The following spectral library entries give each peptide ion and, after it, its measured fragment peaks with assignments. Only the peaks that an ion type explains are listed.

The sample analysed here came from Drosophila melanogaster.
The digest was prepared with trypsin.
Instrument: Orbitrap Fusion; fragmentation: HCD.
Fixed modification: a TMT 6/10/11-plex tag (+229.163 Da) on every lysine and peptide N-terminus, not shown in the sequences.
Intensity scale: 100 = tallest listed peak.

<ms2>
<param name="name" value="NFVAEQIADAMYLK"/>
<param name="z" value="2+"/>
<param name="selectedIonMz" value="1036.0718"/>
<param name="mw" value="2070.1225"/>
<mz>120.08 136.08 230.17 258.11 300.15 316.22 329.14 344.21 376.27 428.21 442.23 463.29 489.36 491.28 562.35 573.32 590.35 633.39 652.42 661.39 762.43 783.46 790.43 854.50 890.49 918.49 969.53 970.53 1031.57 1040.56 1153.65 1217.64 1218.64 1281.70 1288.67</mz>
<intensity>2 5 100 4 2 12 8 57 61 3 2 43 34 64 12 3 68 3 29 40 10 16 38 34 8 45 8 9 11 18 8 14 18 4 11</intensity>
<assignment>"F immonium" "Y immonium" "tag ion" "int. EQ" "int. VAE" "a1" "int. AEQ" "b1" "y1" "int. VAEQ" "int. AEQI" "a2" "y2" "b2" "a3" "b3-NH3" "b3" "a4" "y3" "b4" "a5" "y4" "b5" "y5" "a6" "b6" "y6" "y6+i" "b7" "y7" "y8" "b9" "b9+i" "y9" "b10"</assignment>
</ms2>
Match probability: 0.99

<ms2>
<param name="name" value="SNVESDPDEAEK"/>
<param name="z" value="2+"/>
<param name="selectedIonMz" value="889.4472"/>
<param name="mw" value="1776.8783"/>
<mz>213.09 230.17 289.21 317.20 342.13 376.28 403.25 413.17 413.23 431.24 487.31 502.32 505.32 530.31 576.36 631.36 659.36 687.39 705.40 718.39 746.39 803.40 820.43 843.40 844.39 861.41 880.44 880.94 899.47 917.48 1032.51 1073.49 1119.54 1202.54 1230.57 1248.58 1273.57 1347.64 1402.61 1403.61</mz>
<intensity>3 92 7 17 4 51 6 2 3 32 2 24 18 21 21 8 31 7 34 3 11 2 3 7 5 99 6 8 5 100 5 18 9 7 3 6 3 2 3 4</intensity>
<assignment>"int. DP" "tag ion" "a1" "b1" "int. PDE" "y1" "a2" "int. PDEA" "b2-H2O" "b2" "y2-H2O" "a3" "y2" "b3" "y3" "a4" "b4" "y4-H2O" "y4" "a5" "b5" "y5-NH3" "y5" "b6-H2O" "b6-NH3" "b6" "parent-H2O^2" "parent-NH3^2" "y6-H2O" "y6" "y7" "b8" "y8" "b9" "y9-H2O" "y9" "b10" "y10" "b11" "b11+i"</assignment>
</ms2>
Match probability: 0.99

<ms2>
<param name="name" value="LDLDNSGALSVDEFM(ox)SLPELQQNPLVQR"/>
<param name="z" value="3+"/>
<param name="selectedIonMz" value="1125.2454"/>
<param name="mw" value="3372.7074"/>
<mz>120.08 159.11 175.12 187.11 199.11 211.14 217.06 227.10 230.17 235.07 242.15 245.08 286.15 295.11 302.13 303.18 315.26 325.19 340.19 343.25 392.15 402.25 415.22 431.18 458.28 468.24 571.36 595.36 596.30 612.38 686.39 709.40 710.35 726.43 800.44 837.46 854.48 859.47 887.47 926.48 944.49 965.51 982.54 987.53 998.50 1015.53 1095.63 1100.61 1111.59 1128.61 1187.65 1197.63 1215.64 1224.67 1286.71 1296.70 1304.70 1314.71 1321.72 1429.74 1430.74 1434.80 1435.81 1521.84 1522.84 1558.78 1604.88 1605.88</mz>
<intensity>9 3 18 4 9 5 6 20 32 3 3 11 5 4 5 20 4 3 11 7 6 7 3 3 24 9 8 5 7 37 34 4 8 18 15 4 16 3 11 5 23 5 17 10 4 59 18 4 2 35 3 16 18 7 3 9 7 7 100 10 12 4 4 7 8 8 3 4</intensity>
<assignment>"F immonium" "int. SV-CO" "y1" "int. SV" "int. PE-CO" "int. LP" "int. M(ox)S-H2O" "int. PE" "tag ion" "int. M(ox)S" "int. LQ" "int. DE" "y2-NH3" "int. FM(ox)" "int. SVD" "y2" "a1" "int. NPL" "int. LPE" "b1" "int. DEF" "y3" "int. LSVD" "int. SVDE" "b2" "int. PELQ" "b3" "y5-NH3" "int. PELQQ" "y5" "b4" "y6-NH3" "int. PELQQN" "y6" "b5" "y7-NH3" "y7" "a6" "b6" "b7-H2O" "b7" "y8-NH3" "y8" "a8" "b8-NH3" "b8" "y9" "a9" "b9-NH3" "b9" "a10" "b10-H2O" "b10" "y10" "a11" "b11-H2O" "y11-NH3" "b11" "y11" "b12" "b12+i" "y12" "y12+i" "y13" "y13+i" "b13" "y14-CH4SO" "y14-CH4SO+i"</assignment>
</ms2>
Match probability: 0.99

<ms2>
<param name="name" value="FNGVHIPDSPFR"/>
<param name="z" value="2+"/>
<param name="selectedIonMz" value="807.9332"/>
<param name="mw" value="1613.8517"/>
<mz>120.08 157.10 158.09 175.12 185.09 213.09 217.13 223.16 230.17 245.13 251.15 282.11 294.16 300.12 305.16 314.15 332.16 349.24 377.24 402.21 408.20 419.24 449.26 463.29 488.26 489.24 491.28 506.27 520.31 544.24 548.30 604.27 619.38 621.30 647.37 701.32 718.35 756.43 767.40 784.43 798.93 799.42 814.41 831.44 869.52 897.51 951.47 968.49 1067.56 1109.59 1124.58 1221.60 1238.63</mz>
<intensity>2 2 2 16 3 2 3 3 34 3 4 1 2 4 3 1 2 8 11 13 4 8 2 3 4 9 10 100 3 2 22 3 23 2 37 9 29 15 3 58 2 5 1 7 7 19 2 13 2 11 6 2 7</intensity>
<assignment>"F immonium" "int. GV" "y1-NH3" "y1" "int. SP" "int. PD" "int. PF-CO" "int. HI-CO" "tag ion" "int. PF" "int. HI" "int. PDS-H2O" "int. GVH" "int. PDS" "y2-NH3" "int. SPF-H2O" "int. SPF" "a1" "b1" "y3-NH3" "int. NGVH" "y3" "b6^2" "a2" "y4-H2O" "y4-NH3" "b2" "y4" "a3" "int. PDSPF" "b3" "y5-NH3" "a4" "y5" "b4" "y6-NH3" "y6" "a5" "b5-NH3" "b5" "parent-H2O^2" "parent-NH3^2" "y7-NH3" "y7" "a6" "b6" "y8-NH3" "y8" "y9" "b8" "y10" "y11-NH3" "y11"</assignment>
</ms2>
Match probability: 0.99

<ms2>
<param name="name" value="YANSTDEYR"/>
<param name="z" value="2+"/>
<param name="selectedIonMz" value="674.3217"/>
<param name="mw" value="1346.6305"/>
<mz>136.08 158.09 175.12 217.08 230.17 245.08 321.15 338.18 346.12 365.24 393.23 436.27 449.21 450.20 464.27 467.22 550.32 565.22 578.31 582.25 637.35 647.33 665.32 665.35 665.81 683.30 738.40 748.38 766.39 770.33 863.41 864.39 867.35 881.42 884.37 938.38 955.41 982.47 993.43 1010.46</mz>
<intensity>25 16 47 2 100 5 19 81 2 18 29 5 6 3 18 60 4 4 23 5 6 3 5 13 5 4 4 3 9 8 4 5 5 71 10 2 25 13 3 33</intensity>
<assignment>"Y immonium" "y1-NH3" "y1" "int. TD" "tag ion" "int. DE" "y2-NH3" "y2" "int. TDE" "a1" "b1" "a2" "y3-H2O" "y3-NH3" "b2" "y3" "a3" "y4-NH3" "b3" "y4" "a4" "b4-H2O" "parent-H2O^2" "b4" "parent-NH3^2" "y5" "a5" "b5-H2O" "b5" "y6" "b6-H2O" "b6-NH3" "y7-NH3" "b6" "y7" "y8-NH3" "y8" "a7" "b7-NH3" "b7"</assignment>
</ms2>
Match probability: 0.99